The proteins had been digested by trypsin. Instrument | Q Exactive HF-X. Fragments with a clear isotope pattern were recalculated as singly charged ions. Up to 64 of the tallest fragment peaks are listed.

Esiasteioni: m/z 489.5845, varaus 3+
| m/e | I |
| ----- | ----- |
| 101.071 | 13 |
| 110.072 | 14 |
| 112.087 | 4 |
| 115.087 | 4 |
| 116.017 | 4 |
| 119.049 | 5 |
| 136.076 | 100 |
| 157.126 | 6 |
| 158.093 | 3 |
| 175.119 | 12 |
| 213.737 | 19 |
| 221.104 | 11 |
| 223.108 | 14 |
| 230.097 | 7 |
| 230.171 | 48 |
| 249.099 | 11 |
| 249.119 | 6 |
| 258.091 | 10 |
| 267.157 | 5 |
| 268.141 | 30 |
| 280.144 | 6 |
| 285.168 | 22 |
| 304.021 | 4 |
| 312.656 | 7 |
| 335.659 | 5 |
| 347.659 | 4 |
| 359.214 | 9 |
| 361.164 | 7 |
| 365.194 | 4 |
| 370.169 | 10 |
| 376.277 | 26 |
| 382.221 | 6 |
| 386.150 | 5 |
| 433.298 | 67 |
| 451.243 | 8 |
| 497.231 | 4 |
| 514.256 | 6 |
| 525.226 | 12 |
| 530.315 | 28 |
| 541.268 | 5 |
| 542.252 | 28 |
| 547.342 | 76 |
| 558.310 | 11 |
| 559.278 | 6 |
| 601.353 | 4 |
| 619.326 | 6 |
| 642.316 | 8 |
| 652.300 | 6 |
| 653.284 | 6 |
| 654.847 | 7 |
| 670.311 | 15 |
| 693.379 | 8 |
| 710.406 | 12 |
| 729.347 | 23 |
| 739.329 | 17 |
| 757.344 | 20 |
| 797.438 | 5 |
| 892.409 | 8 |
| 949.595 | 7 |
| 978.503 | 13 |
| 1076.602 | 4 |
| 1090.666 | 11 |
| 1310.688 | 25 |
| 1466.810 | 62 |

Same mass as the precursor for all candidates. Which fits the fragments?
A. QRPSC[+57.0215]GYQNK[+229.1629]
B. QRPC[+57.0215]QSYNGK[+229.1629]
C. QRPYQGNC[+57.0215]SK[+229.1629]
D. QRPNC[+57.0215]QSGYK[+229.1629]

Which one? B, QRPC[+57.0215]QSYNGK[+229.1629].

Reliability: confident, 99%
Fragment matches: imm Y = 136.076 | y3 = 547.342 | y2 = 433.298 | cleaved tag = 230.171 | b2-NH3 = 268.141 | y3-NH3 = 530.315 | b4 = 542.252 | y1 = 376.277 | a6 = 729.347 | b2 = 285.168 | b6 = 757.344 | b6-H2O = 739.329 | b5 = 670.311 | a1 = 101.071 | b4-NH3 = 525.226 | y4 = 710.406 | internal PC[+57.0215] = 258.091 | b6-H2O++ = 370.169 | a5 = 642.316 | y4-NH3 = 693.379 | internal PC[+57.0215]-CO = 230.097 | a4 = 514.256 | b5-NH3 = 653.284 | b5-H2O = 652.300 | b3 = 382.221 | b5++ = 335.659 | y5 = 797.438 | internal PC[+57.0215]Q = 386.150 | b2-H2O = 267.157 | imm R-NH3 = 112.087 | b3-NH3 = 365.194